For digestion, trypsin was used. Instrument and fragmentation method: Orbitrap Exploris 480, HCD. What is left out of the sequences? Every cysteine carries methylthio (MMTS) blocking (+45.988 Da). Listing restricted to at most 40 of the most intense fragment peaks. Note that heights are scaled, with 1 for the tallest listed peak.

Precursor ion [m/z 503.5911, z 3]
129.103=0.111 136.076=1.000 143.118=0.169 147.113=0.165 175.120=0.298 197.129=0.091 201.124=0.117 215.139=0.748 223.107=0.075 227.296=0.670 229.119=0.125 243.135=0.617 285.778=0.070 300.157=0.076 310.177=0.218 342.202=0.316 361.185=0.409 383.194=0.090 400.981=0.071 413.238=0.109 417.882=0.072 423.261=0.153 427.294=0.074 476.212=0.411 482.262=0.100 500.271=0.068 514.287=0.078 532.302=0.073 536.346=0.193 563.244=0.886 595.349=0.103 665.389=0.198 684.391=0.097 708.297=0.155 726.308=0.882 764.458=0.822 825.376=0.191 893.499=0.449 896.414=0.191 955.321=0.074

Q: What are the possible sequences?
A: LGIQ[+0.9840]TVAVYSDADR, 90%

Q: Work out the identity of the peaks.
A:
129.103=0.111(n/a) 136.076=1.000(Imm-Y) 143.118=0.169(a2) 147.113=0.165(n/a) 175.120=0.298(y1) 197.129=0.091(n/a) 201.124=0.117(internal TV) 215.139=0.748(internal IQ[+0.9840]-CO) 223.107=0.075(n/a) 227.296=0.670(n/a) 229.119=0.125(n/a) 243.135=0.617(internal IQ[+0.9840]) 285.778=0.070(n/a) 300.157=0.076(internal GIQ[+0.9840]) 310.177=0.218(n/a) 342.202=0.316(n/a) 361.185=0.409(y3) 383.194=0.090(n/a) 400.981=0.071(n/a) 413.238=0.109(b4) 417.882=0.072(n/a) 423.261=0.153(n/a) 427.294=0.074(n/a) 476.212=0.411(y4) 482.262=0.100(n/a) 500.271=0.068(n/a) 514.287=0.078(b5) 532.302=0.073(n/a) 536.346=0.193(n/a) 563.244=0.886(y5) 595.349=0.103(b6-H2O) 665.389=0.198(n/a) 684.391=0.097(b7) 708.297=0.155(y6-H2O) 726.308=0.882(y6) 764.458=0.822(n/a) 825.376=0.191(y7) 893.499=0.449(n/a) 896.414=0.191(y8) 955.321=0.074(n/a)

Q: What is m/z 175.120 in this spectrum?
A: The peak at m/z 175.120 comes from y1, that is, the last residue (R), charge 1+.